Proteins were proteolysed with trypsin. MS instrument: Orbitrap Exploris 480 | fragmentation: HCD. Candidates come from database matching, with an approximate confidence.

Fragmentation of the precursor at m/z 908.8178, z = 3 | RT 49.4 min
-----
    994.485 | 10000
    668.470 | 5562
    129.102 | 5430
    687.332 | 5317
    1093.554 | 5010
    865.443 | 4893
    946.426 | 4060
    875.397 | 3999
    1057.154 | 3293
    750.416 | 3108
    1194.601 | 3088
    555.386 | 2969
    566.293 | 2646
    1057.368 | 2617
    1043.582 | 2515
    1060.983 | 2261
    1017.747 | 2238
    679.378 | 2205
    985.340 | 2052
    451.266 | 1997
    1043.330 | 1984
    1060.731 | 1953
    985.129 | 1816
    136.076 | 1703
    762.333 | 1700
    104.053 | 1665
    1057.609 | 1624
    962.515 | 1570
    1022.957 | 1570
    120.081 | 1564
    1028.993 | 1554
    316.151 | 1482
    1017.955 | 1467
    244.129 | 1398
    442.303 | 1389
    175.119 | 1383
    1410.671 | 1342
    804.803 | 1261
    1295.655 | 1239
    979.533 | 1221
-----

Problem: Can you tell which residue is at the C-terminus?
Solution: Arginine, written R.

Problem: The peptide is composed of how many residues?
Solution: The peptide has 24 residues.

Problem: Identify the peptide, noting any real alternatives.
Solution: LKSIIIPSVSFEDTTVEDAIDYLR
Confidence: 99%

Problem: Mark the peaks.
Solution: 120.081 -> imm F; 136.076 -> imm Y; 175.119 -> y1; 442.303 -> b4; 451.266 -> y3; 555.386 -> b5; 566.293 -> y4; 668.470 -> b6; 679.378 -> y5; 750.416 -> y6; 865.443 -> y7; 994.485 -> y8; 1028.993 -> y18²⁺; 1093.554 -> y9; 1194.601 -> y10; 1295.655 -> y11; 1410.671 -> y12

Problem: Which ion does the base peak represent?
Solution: The peak at m/z 994.485 comes from y8, that is, the last 8 residues (EDAIDYLR), charge 1+.

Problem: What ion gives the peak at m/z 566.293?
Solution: The ion y4 gives the peak at m/z 566.293; it corresponds to the last 4 residues (DYLR), charge 1+.

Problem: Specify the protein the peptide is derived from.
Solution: Type II and III secretion system protein (Amuc_1098, B2UR39), residues 287 to 310.

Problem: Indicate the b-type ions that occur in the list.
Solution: b4, b5 and b6.